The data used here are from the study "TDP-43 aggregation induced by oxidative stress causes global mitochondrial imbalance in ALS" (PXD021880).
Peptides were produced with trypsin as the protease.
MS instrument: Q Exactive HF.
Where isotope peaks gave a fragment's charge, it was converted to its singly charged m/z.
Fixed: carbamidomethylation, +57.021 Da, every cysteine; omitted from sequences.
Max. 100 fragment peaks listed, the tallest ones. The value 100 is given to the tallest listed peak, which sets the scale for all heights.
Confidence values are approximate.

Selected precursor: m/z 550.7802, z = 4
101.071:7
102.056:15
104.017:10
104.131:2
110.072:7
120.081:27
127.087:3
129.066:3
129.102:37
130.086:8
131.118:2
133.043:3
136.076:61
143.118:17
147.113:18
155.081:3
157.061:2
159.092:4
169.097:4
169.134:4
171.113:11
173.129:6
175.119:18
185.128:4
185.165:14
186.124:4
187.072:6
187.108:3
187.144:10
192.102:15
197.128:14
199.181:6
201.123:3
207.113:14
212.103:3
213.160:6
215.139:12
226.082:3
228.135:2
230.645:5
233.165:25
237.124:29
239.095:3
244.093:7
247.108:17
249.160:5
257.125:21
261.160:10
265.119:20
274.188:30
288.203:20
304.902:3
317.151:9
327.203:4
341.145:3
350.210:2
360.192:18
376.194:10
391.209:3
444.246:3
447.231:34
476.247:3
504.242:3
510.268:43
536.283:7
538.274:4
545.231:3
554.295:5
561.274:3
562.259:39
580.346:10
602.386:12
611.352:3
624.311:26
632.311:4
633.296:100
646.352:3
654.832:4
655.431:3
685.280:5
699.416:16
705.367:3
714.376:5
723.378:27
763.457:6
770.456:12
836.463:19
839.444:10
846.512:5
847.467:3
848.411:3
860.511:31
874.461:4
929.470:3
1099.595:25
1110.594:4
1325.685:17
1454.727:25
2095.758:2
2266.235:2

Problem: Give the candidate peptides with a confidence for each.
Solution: KKVWLDPNETNEIAN[+0.9840]ANSR, probability 0.99

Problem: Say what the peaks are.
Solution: y1 at 175.119, y3 at 376.194, y4 at 447.231, y5 at 562.259, y6 at 633.296, y6++ at 317.151, b2++ at 129.102, b5 at 655.431, b6 at 770.456, b9 at 1110.594, b11 at 1325.685, b12 at 1454.727, y5-NH3 at 545.231, b11-NH3++ at 654.832, internal-PNE at 341.145, internal-PNETNE at 685.280, E immonium at 102.056, W immonium at 159.092

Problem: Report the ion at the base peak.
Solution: The ion observed at m/z 633.296 is y6. It represents the last 6 residues (ANANSR), charge 1+.